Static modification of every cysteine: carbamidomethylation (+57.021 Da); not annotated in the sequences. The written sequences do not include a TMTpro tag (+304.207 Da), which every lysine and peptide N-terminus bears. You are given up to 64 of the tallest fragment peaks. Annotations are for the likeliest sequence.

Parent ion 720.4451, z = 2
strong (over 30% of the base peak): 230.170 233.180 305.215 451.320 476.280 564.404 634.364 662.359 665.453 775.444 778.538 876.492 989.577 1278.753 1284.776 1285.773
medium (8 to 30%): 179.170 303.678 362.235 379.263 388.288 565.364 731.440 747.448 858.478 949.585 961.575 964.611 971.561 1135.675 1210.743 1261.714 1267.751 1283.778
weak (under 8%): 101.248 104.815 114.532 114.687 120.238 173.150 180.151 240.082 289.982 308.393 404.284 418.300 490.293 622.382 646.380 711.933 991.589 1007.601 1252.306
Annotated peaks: 451.320 y1 | 564.404 y2 | 665.453 y3 | 778.538 y4 | 964.611 y5 | 362.235 b1 | 476.280 b2 | 662.359 b3 | 775.444 b4 | 876.492 b5 | 989.577 b6 | 858.478 b5-H2O | 971.561 b6-H2O | 634.364 a3 | 747.448 a4 | 961.575 a6 | 711.933 parent-NH3 2+ | 305.215 cleaved tag
Peptide call: GNWITLK, firm, 99%
Modified residues: only the fixed ones
Error: -2.6 ppm
Explained intensity: 57%
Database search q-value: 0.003
Species: Homo sapiens
Neutral mass: 1438.876 Da
Order not fixed by the main ion series: none

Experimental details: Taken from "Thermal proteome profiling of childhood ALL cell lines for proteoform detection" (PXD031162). The sample was taken from Homo sapiens. Thermal proteome profiling of 20 childhood B cell precursor acute lymphoblastic leukemia cell lines was used to detect functional proteoform groups from peptide melting curves and to link proteoform thermal stability to drug sensitivity. Each TMTpro 16-plex set combines eight heating temperatures (41–63 °C) of two cell lines and was deeply fractionated by HiRIEF before LC-MS/MS. Experimental condition: material: cells; health: childhood B cell precursor acute lymphoblastic leukemia; extract: soluble protein after heat treatment; fraction: 56. The peptides come from proteins digested with trypsin. Instrument: Q Exactive HF; fragmentation: HCD.